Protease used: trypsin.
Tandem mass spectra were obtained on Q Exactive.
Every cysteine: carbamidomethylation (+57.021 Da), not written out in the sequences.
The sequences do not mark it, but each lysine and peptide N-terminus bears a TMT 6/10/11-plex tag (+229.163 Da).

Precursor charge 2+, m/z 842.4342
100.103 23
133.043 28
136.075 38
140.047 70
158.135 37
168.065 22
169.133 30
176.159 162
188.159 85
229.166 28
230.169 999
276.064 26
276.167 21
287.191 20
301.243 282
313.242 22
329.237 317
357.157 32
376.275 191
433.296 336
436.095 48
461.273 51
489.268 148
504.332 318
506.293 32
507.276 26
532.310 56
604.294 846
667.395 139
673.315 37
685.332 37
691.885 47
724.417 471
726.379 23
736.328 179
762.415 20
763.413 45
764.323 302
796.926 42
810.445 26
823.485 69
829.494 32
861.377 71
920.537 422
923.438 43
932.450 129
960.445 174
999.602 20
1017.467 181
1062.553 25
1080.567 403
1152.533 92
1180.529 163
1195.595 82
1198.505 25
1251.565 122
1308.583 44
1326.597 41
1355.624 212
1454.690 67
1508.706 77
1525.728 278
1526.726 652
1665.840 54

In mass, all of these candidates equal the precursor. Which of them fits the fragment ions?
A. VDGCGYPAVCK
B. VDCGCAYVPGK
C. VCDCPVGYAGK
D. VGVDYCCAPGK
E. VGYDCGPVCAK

Answer C: VCDCPVGYAGK.

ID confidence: 0.99
Interpreted peaks: imm(C(cam)) (133.043), imm(Y) (136.075), intact tag (230.169), int CD (276.064), a_1 (301.243), b_1 (329.237), int CPV (357.157), y_1 (376.275), y_2 (433.296), int CDC (436.095), a_2 (461.273), b_2 (489.268), y_3 (504.332), b_3 (604.294), y_4 (667.395), y_5 (724.417), a_4 (736.328), b_4 (764.323), y_6 (823.485), b_5 (861.377), y_7 (920.537), a_6 (932.450), b_6 (960.445), b_7 (1017.467), y_8 (1080.567), a_8 (1152.533), b_8 (1180.529), y_9 (1195.595), b_9 (1251.565), b_10 (1308.583), y_10 (1355.624)